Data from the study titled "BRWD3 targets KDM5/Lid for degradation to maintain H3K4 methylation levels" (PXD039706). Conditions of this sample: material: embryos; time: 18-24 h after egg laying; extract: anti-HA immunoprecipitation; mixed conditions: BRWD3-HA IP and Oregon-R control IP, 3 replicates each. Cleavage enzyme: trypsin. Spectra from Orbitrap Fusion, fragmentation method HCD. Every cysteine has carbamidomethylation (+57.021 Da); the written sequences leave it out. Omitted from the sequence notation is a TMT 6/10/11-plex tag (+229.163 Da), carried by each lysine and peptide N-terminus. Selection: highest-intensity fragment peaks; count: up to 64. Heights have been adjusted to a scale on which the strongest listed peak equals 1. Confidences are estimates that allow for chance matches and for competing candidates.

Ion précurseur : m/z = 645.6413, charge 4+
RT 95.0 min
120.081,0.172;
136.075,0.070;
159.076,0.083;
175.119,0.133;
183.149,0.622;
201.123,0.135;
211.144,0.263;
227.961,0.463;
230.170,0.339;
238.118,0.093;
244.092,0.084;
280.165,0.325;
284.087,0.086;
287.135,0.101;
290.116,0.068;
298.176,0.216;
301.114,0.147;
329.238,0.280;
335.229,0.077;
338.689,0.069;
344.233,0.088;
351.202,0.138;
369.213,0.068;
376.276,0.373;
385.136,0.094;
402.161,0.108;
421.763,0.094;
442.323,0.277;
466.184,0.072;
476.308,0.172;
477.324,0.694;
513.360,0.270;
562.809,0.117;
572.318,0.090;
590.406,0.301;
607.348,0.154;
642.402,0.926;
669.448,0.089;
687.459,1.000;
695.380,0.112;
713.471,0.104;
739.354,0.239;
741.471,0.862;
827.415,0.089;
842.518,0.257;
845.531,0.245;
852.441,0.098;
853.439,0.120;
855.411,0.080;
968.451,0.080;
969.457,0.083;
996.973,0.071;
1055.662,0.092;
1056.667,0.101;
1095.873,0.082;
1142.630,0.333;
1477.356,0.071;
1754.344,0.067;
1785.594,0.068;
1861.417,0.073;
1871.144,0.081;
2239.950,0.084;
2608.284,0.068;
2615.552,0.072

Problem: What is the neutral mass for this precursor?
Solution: 2578.536 Da [(m/z − 1.00728) × 4].

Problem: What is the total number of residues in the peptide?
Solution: Residue count: 21.

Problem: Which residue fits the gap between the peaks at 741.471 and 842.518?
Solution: The observed gap, 101.047, agrees with the residue mass of threonine (T), 101.048.

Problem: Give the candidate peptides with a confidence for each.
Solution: VLAEVTGQDLLGVPLSAPLTK - very high

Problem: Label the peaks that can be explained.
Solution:
687.459	y4
642.402	b4
741.471	b5
477.324	y2
183.149	internal PL-CO
376.276	y1
230.170	intact tag
1142.630	b9
280.165	internal PLS-H2O
590.406	y3
329.238	b1
442.323	b2
513.360	b3
211.144	internal PL
842.518	b6
845.531	y6
298.176	internal PLS
301.114	internal GQD
201.123	internal VT
402.161	internal TGQD
713.471	a5
1056.667	y8 isotope
287.135	internal TGQ
1055.662	y8
669.448	y4-H2O
344.233	y4 2+
244.092	internal QD
159.076	internal TG
335.229	y4-H2O 2+
369.213	internal PLSA

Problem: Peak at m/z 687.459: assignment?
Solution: m/z 687.459: y4, the last 4 residues (PLTK), charge 1+.

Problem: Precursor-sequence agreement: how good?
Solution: Theoretical m/z = 645.6411, thus error = +0.4 ppm.

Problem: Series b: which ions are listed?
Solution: b1, b2, b3, b4, b5, b6 and b9.

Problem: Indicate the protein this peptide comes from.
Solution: leucine--tRNA ligase (LeuRS, Q8MRF8), residues 348 to 368; the same sequence is also encoded elsewhere (other genes: 1).